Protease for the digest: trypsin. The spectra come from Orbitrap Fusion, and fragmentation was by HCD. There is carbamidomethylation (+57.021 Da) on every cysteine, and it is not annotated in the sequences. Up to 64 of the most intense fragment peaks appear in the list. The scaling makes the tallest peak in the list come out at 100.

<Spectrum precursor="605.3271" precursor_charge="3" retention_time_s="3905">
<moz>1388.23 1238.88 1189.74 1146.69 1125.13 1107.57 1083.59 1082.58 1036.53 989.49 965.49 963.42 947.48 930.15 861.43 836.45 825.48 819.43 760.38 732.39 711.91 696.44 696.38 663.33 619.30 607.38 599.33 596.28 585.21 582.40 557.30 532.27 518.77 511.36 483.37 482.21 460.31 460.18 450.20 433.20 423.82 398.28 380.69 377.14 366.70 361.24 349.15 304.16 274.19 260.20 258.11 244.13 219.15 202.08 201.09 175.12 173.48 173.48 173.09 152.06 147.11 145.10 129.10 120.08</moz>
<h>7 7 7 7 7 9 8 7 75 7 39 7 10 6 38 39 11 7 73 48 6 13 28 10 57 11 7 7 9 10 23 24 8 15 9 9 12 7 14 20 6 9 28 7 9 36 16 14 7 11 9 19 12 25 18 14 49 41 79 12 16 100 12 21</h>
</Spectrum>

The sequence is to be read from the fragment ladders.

The precursor is at m/z 605.3271, its charge is 3+, and its neutral mass is 1812.959 Da.

y ladder as read from the C-terminus, with water plus a proton (19.018) as the base:
y1 175.12: +156.10 = R
y2 304.16: +129.04 = E
y3 433.20: +129.04 = E
y4 532.27: +99.07 = V
y5 619.30: +87.03 = S
y6 732.39: +113.09 = L/I
y7 861.43: +129.04 = E
y8 989.49: +128.06 = Q
Subtract the last y ion from the whole peptide (MH+): 824.48 = an unread stretch

Take a proton (1.007) as the start and read the b series from the N-terminus:
b? 398.28: +397.27 = an unread stretch
b? 511.36: +113.08 = L/I
b? 582.40: +71.04 = A
b? 696.44: +114.04 = N
b? 825.48: +129.04 = E
b? 1082.58: +257.10 = possibly A + W, or C(+57.02) + P, or E + Q (order not shown)

That gives <397.27>LANEQELSVEER; these steps do not settle the rest. Any L could be I.

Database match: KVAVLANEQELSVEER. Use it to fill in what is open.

Gap 397.27 -> KVAV (397.269)
Calculated mass 1812.958 Da; observed 1812.959 Da.

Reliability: secure, 99%
Labelled peaks:
175.12,y_1
304.16,y_2
433.20,y_3
532.27,y_4
619.30,y_5
732.39,y_6
366.70,y_6^2
861.43,y_7
989.49,y_8
398.28,b_4
511.36,b_5
582.40,b_6
696.44,b_7
825.48,b_8
1082.58,b_10
483.37,a_5
599.33,p-H2O^3
1083.59,b_10+i
Further peaks fit a co-eluting peptide: TAAENDFVTLK, charge 2, m/z 604.81; its peaks: y_1 147.11, b_2 173.09, b_3 244.13, y_2 260.20, y_3 361.24, y_4 460.31, y_5 607.38, y_7 836.45, y_8 965.49, y_9 1036.53, y_10 1107.57